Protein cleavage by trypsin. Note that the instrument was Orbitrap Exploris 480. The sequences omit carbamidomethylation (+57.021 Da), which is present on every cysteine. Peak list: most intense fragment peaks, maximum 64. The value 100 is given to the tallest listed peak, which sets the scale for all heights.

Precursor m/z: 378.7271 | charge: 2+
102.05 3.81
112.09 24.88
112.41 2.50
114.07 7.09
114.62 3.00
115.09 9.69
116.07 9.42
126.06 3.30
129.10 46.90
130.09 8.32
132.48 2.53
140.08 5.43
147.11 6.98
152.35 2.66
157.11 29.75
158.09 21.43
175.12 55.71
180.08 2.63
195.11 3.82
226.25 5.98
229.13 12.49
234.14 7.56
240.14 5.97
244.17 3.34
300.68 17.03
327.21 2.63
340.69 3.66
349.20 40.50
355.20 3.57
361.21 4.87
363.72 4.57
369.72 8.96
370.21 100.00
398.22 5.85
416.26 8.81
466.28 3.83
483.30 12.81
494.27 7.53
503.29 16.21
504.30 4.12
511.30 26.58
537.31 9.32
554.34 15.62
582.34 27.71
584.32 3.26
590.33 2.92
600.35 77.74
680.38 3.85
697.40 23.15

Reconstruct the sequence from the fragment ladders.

Precursor m/z = 378.7271, charge = 2+, neutral mass = 755.440 Da.

y series from the C-terminal end, starting value H2O + H+ (19.018):
y1 175.12: +156.10 = R
y ion 416.26: +241.14 = a gap that fits L/I + Q (order open)
y ion 503.29: +87.03 = S
y ion 600.35: +97.06 = P
Remainder from the last y ion to MH+: 156.10 = R

b ions, from the N-terminus, starting at a proton (1.007):
b ion 398.22: +397.21 = an unread stretch
b ion 511.30: +113.08 = L/I
b ion 582.34: +71.04 = A
Step from the last b ion to MH+ less water: 156.10 = R

Across the two ladders, b 398.22 to the complement of y 416.26: 57.03 = G

Peptide matched to the spectrum: RPSGIAR, computed mass 755.440 Da. The steps do not tell L from I, so the letters chosen there are not shown by the ladders.

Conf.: secure, 99%
Labelled peaks: {"prec-17^2+": 370.21, "y(6)": 600.35, "y(1)": 175.12, "y(1)-18": 157.11, "b(6)": 582.34, "b(5)": 511.30, "imm R-17": 112.09, "y(1)-17": 158.09, "y(6)^2+": 300.68, "y(5)": 503.29, "a(6)": 554.34, "a(5)": 483.30, "y(2)-17": 229.13, "prec-18^2+": 369.72, "y(4)": 416.26, "b(5)-17": 494.27, "b(4)": 398.22, "int(PSGI)": 355.20}